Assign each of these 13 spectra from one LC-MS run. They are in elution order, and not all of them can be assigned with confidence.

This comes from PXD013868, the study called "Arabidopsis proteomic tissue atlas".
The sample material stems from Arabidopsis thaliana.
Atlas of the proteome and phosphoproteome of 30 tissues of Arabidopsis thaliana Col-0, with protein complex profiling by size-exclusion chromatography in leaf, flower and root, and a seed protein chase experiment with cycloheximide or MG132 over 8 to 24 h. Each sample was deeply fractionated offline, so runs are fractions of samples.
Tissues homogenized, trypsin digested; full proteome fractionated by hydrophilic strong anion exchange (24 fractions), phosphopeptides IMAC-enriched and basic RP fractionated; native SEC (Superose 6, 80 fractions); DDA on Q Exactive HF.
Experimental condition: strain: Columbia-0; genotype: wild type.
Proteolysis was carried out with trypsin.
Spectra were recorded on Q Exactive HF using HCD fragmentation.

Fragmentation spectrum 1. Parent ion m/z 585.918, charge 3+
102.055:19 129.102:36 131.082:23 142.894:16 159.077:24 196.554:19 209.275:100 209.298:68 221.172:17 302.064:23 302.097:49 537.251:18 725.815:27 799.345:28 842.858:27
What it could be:
#1 ASEEEDEVKSDSSSEK (60%)
#2 something else (40%)
Fragment annotation: 537.25 -> y5, 799.35 -> y14 2+, 842.86 -> y15 2+, 159.08 -> b2, 129.10 -> y1-H2O, 725.82 -> y13-H2O 2+, 131.08 -> a2, 102.06 -> immonium E

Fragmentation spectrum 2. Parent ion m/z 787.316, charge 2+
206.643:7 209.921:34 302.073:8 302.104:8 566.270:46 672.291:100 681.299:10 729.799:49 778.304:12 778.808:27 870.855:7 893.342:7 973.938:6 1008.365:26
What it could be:
#1 DDGYGGGRDDGYGGGR (90%)
Modified residues: none | Elemental formula: C62H88N22O27 | Intensity explained: 80% | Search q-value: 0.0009 | Stretches of unproven order: G3-R8, G11-R16
Fragment annotation: 566.27 -> y6, 681.30 -> y7, 672.29 -> y14 2+, 729.80 -> y15 2+, 778.30 -> b8, 893.34 -> b9, 1008.37 -> b10, 778.81 -> precursor-NH3 2+

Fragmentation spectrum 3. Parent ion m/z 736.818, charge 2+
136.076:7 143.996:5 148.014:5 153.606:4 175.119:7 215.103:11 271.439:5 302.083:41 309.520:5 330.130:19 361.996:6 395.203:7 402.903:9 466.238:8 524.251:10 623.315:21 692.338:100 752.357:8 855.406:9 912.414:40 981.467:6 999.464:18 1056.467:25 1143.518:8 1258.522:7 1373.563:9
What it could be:
#1 VDDSGSGYPEYQR (99%)
Modified residues: none | Elemental formula: C62H89N17O25 | Intensity explained: 67% | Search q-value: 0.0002 | Stretches of unproven order: P9-E10, Y11-Q12
Fragment annotation: 175.12 -> y1, 466.24 -> y3, 692.34 -> y5, 855.41 -> y6, 912.41 -> y7, 999.46 -> y8, 1056.47 -> y9, 1143.52 -> y10, 1258.52 -> y11, 1373.56 -> y12, 215.10 -> b2, 330.13 -> b3, 136.08 -> immonium Y

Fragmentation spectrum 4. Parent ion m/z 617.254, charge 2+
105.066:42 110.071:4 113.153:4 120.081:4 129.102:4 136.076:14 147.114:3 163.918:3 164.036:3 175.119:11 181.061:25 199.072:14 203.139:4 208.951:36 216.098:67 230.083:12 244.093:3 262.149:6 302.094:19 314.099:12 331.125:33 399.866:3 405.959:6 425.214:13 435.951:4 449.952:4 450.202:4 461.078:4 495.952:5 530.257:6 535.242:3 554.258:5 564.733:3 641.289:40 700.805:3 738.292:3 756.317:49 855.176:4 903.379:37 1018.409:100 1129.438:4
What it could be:
#1 SQDFDSEYSR (99%)
Modified residues: none | Elemental formula: C51H72N14O22 | Intensity explained: 67% | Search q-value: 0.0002 | Stretches of unproven order: S1-Q2
Fragment annotation: 175.12 -> y1, 262.15 -> y2, 425.21 -> y3, 554.26 -> y4, 641.29 -> y5, 756.32 -> y6, 903.38 -> y7, 1018.41 -> y8, 216.10 -> b2, 331.13 -> b3, 1129.44 -> y9-NH3, 564.73 -> y9-H2O 2+, 199.07 -> b2-NH3, 314.10 -> b3-NH3, 244.09 -> internal QD, 120.08 -> immonium F, 136.08 -> immonium Y

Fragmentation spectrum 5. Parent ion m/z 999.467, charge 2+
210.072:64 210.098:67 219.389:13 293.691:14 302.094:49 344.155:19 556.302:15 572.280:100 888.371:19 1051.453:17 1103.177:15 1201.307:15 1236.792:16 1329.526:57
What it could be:
#1 VLSQQIDYYSNDPNADR (90%)
Modified residues: none | Elemental formula: C85H128N24O32 | Intensity explained: 47% | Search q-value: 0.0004 | Stretches of unproven order: V1-Q5, D7-Y8, S10-D12, P13-R17
Fragment annotation: 572.28 -> y5, 888.37 -> y8, 1051.45 -> y9, 1329.53 -> y11, 556.30 -> b5, 344.16 -> y3-NH3

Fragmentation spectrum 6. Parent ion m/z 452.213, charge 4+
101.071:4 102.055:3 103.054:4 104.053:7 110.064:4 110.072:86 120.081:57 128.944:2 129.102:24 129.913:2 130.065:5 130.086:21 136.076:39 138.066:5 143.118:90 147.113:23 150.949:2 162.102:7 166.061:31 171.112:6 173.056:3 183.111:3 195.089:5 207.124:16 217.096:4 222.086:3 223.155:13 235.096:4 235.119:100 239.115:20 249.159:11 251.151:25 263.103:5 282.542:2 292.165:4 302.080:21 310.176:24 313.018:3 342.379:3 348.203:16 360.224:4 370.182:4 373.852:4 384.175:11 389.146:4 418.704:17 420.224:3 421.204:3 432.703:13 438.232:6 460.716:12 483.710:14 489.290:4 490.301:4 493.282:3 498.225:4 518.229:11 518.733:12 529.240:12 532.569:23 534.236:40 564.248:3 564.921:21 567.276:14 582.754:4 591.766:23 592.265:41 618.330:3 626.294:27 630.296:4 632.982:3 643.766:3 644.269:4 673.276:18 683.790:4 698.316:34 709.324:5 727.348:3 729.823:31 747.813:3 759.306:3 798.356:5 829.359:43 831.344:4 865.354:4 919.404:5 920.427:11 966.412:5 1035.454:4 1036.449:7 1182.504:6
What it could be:
#1 LPHLYDTHMMEQYK (99%)
Modified residues: none | Elemental formula: C81H120N20O23S2 | Intensity explained: 45% | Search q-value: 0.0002 | Stretches of unproven order: none
Fragment annotation: 147.11 -> y1, 310.18 -> y2, 438.23 -> y3, 567.28 -> y4, 698.32 -> y5, 829.36 -> y6, 966.41 -> y7, 483.71 -> y7 2+, 534.24 -> y8 2+, 1182.50 -> y9, 673.28 -> y10 2+, 729.82 -> y11 2+, 798.36 -> y12 2+, 532.57 -> y12 3+, 564.92 -> y13 3+, 348.20 -> b3, 370.18 -> b9 3+, 129.10 -> y1-H2O, 130.09 -> y1-NH3, 292.17 -> y2-H2O, 420.22 -> y3-H2O, 421.20 -> y3-NH3, 582.75 -> y9-H2O 2+, 389.15 -> internal MEQ, 529.24 -> internal HLYD, 626.29 -> internal PHLYD, 101.07 -> immonium Q, 102.06 -> immonium E, 104.05 -> immonium M, 110.07 -> immonium H, 136.08 -> immonium Y

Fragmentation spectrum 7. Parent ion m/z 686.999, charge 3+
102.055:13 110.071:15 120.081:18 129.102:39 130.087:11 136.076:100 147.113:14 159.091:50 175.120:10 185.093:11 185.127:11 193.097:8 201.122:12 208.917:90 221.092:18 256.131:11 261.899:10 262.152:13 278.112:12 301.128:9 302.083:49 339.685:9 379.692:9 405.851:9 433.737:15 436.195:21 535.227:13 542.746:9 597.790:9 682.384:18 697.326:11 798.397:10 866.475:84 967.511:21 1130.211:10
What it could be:
#1 YGGWALAEDETPSPHSITK (90%)
Modified residues: none | Elemental formula: C92H135N23O31 | Intensity explained: 64% | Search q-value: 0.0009 | Stretches of unproven order: Y1-G2, L6-E10, P12-S13, P14-T18
Fragment annotation: 147.11 -> y1, 682.38 -> y6, 866.48 -> y8, 433.74 -> y8 2+, 967.51 -> y9, 798.40 -> y15 2+, 221.09 -> b2, 278.11 -> b3, 535.23 -> b5, 129.10 -> y1-H2O, 130.09 -> y1-NH3, 597.79 -> y11-NH3 2+, 697.33 -> y13-H2O 2+, 193.10 -> a2, 185.13 -> internal AL, 201.12 -> internal SI, 301.13 -> internal GGW, 102.06 -> immonium E, 110.07 -> immonium H, 136.08 -> immonium Y, 159.09 -> immonium W

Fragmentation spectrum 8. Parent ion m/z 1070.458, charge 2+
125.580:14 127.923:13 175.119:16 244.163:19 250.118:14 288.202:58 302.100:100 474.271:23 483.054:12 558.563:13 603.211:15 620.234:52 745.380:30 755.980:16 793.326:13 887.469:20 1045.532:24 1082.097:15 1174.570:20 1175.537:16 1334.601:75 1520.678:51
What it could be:
#1 M(ox)GSDNVWC(cam)EGTAAGVDADLR (90%)
Modified residues: oxidation on M1 and carbamidomethylation on C8 | Elemental formula: C86H134N26O34S2 | Intensity explained: 77% | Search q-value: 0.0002 | Stretches of unproven order: M1-V6, G10-T11, G14-D16, A17-D18
Fragment annotation: 175.12 -> y1, 288.20 -> y2, 474.27 -> y4, 745.38 -> y7, 887.47 -> y9, 1045.53 -> y11, 1174.57 -> y12, 1334.60 -> y13, 1520.68 -> y14, 620.23 -> b6, 603.21 -> b6-NH3, 302.10 -> internal DAD

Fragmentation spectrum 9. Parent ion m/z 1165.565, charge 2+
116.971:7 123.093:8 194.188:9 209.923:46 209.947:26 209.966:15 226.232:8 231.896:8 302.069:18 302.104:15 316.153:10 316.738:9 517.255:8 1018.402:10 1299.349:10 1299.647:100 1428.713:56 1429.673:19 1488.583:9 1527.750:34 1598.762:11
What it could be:
#1 LESVDTSAVEPEVVAAESGSEPK (60%)
#2 something else (40%)
Fragment annotation: 517.26 -> y5, 1299.65 -> y13, 1428.71 -> y14, 1527.75 -> y15, 1598.76 -> y16

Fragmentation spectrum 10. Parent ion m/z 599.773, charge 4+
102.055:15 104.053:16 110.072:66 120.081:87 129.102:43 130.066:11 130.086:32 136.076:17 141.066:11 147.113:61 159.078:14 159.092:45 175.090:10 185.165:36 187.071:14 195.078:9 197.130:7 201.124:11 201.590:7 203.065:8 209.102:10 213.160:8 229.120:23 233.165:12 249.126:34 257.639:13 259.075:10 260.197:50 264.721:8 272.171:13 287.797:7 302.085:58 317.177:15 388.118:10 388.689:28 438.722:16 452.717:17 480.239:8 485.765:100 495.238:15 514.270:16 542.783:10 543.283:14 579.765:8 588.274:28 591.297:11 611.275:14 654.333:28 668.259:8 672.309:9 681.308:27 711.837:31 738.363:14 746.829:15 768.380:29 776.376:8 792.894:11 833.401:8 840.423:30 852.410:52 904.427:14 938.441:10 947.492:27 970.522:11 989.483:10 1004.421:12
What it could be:
#1 KRNDFDGAMADWHNFSDEIK (99%)
Modified residues: none | Elemental formula: C104H150N30O34S | Intensity explained: 56% | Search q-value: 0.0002 | Stretches of unproven order: K1-D4, F5-D6, A10-D11, S16-D17
Fragment annotation: 147.11 -> y1, 260.20 -> y2, 591.30 -> y5, 738.36 -> y6, 852.41 -> y7, 989.48 -> y8, 495.24 -> y8 2+, 588.27 -> y9 2+, 681.31 -> y11 2+, 746.83 -> y12 2+, 514.27 -> b4, 257.64 -> b4 2+, 776.38 -> b6, 388.69 -> b6 2+, 833.40 -> b7, 904.43 -> b8, 452.72 -> b8 2+, 611.28 -> b11 2+, 1004.42 -> b17 2+, 129.10 -> y1-H2O, 130.09 -> y1-NH3, 579.77 -> y9-NH3 2+, 672.31 -> y11-H2O 2+, 249.13 -> b4-NH3 2+, 159.08 -> internal AD-CO, 187.07 -> internal AD, 203.07 -> internal SD, 102.06 -> immonium E, 104.05 -> immonium M, 110.07 -> immonium H, 120.08 -> immonium F, 159.09 -> immonium W

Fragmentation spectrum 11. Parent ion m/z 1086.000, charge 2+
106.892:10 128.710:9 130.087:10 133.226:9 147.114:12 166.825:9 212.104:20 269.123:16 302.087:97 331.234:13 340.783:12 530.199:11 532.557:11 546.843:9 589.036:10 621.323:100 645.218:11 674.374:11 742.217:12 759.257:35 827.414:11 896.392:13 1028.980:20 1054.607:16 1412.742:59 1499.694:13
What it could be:
#1 NPGMEDDPTC(cam)GPIIDDIAIK (90%)
Modified residues: carbamidomethylation on C10 | Elemental formula: C91H147N23O34S2 | Intensity explained: 40% | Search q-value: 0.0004 | Stretches of unproven order: M4-D7, P8-C10, G11-I14, D15-I17, A18-I19
Fragment annotation: 147.11 -> y1, 331.23 -> y3, 674.37 -> y6, 1054.61 -> y10, 1412.74 -> y13, 1028.98 -> y19 2+, 212.10 -> b2, 269.12 -> b3, 759.26 -> b7, 130.09 -> y1-NH3, 645.22 -> internal PGMEDD

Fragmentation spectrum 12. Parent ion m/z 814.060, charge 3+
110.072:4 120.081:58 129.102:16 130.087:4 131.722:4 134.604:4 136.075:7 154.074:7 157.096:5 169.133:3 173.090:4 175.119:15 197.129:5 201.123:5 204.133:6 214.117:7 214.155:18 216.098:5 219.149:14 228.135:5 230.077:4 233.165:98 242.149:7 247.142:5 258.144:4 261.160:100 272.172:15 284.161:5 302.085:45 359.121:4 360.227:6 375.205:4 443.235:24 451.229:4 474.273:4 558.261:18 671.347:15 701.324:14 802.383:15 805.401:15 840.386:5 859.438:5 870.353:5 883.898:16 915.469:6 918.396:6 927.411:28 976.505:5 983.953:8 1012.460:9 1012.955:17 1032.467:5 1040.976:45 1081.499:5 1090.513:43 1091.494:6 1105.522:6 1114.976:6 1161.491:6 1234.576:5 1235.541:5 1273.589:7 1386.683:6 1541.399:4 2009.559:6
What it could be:
#1 IFVGGLSSNTTEEEFKSYFER (99%)
Modified residues: none | Elemental formula: C110H162N26O37 | Intensity explained: 66% | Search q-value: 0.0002 | Stretches of unproven order: I1-F2, N9-T10, T11-E12, E14-K16, S17-Y18, F19-E20
Fragment annotation: 175.12 -> y1, 451.23 -> y3, 701.32 -> y5, 1105.52 -> y8, 1234.58 -> y9, 840.39 -> y13 2+, 883.90 -> y14 2+, 927.41 -> y15 2+, 983.95 -> y16 2+, 1012.46 -> y17 2+, 1040.98 -> y18 2+, 1090.51 -> y19 2+, 261.16 -> b2, 360.23 -> b3, 474.27 -> b5, 976.51 -> b10, 918.40 -> y15-H2O 2+, 1032.47 -> y18-NH3 2+, 1081.50 -> y19-H2O 2+, 233.17 -> a2, 129.10 -> internal VG-CO, 157.10 -> internal VG, 201.12 -> internal LS, 214.12 -> internal VGG, 216.10 -> internal NT, 219.15 -> internal FV-CO, 228.14 -> internal GGL, 247.14 -> internal FV, 258.14 -> internal GLS, 120.08 -> immonium F, 136.08 -> immonium Y, 1012.96 -> y17 2+ isotope

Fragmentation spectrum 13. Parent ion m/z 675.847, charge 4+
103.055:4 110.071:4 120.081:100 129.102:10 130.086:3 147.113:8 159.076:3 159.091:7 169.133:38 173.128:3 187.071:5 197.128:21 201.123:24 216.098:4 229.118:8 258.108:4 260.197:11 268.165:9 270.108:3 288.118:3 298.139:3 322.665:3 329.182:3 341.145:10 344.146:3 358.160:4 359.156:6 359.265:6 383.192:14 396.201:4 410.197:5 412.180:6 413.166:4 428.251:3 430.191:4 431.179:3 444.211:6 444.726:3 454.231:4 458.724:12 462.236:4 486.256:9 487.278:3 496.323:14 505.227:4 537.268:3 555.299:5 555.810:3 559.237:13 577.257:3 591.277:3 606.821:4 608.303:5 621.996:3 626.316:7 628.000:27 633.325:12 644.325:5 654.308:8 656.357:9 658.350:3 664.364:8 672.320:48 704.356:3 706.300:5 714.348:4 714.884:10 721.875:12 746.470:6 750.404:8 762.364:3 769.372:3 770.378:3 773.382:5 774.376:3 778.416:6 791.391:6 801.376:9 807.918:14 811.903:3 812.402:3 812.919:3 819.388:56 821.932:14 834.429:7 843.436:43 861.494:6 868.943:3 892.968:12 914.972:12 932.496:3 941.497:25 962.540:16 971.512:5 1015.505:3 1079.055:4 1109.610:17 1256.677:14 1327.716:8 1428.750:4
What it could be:
#1 DAKEDLFPVADATAFFTDLHHVLK (99%)
Modified residues: none | Elemental formula: C125H186N30O37 | Intensity explained: 77% | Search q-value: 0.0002 | Stretches of unproven order: D1-A2, K3-E4, L19-H20
Fragment annotation: 147.11 -> y1, 260.20 -> y2, 359.27 -> y3, 496.32 -> y4, 746.47 -> y6, 861.49 -> y7, 962.54 -> y8, 1109.61 -> y9, 1256.68 -> y10, 1327.72 -> y11, 664.36 -> y11 2+, 1428.75 -> y12, 714.88 -> y12 2+, 750.40 -> y13 2+, 807.92 -> y14 2+, 843.44 -> y15 2+, 892.97 -> y16 2+, 941.50 -> y17 2+, 628.00 -> y17 3+, 187.07 -> b2, 444.21 -> b4, 559.24 -> b5, 672.32 -> b6, 819.39 -> b7, 410.20 -> b7 2+, 458.72 -> b8 2+, 1015.51 -> b9, 129.10 -> y1-H2O, 130.09 -> y1-NH3, 834.43 -> y15-H2O 2+, 932.50 -> y17-H2O 2+, 298.14 -> b3-NH3, 654.31 -> b6-H2O, 801.38 -> b7-H2O, 159.08 -> a2, 644.33 -> a6, 791.39 -> a7, 169.13 -> internal PV-CO, 197.13 -> internal PV, 201.12 -> internal DL-CO, 229.12 -> internal DL, 258.11 -> internal ADA, 268.17 -> internal PVA, 270.11 -> internal DAT-H2O, 288.12 -> internal DAT, 329.18 -> internal AKE, 358.16 -> internal EDL, 359.16 -> internal ADAT, 383.19 -> internal PVAD, 454.23 -> internal PVADA, 486.26 -> internal KEDL, 487.28 -> internal LHHV, 505.23 -> internal EDLF, 110.07 -> immonium H, 120.08 -> immonium F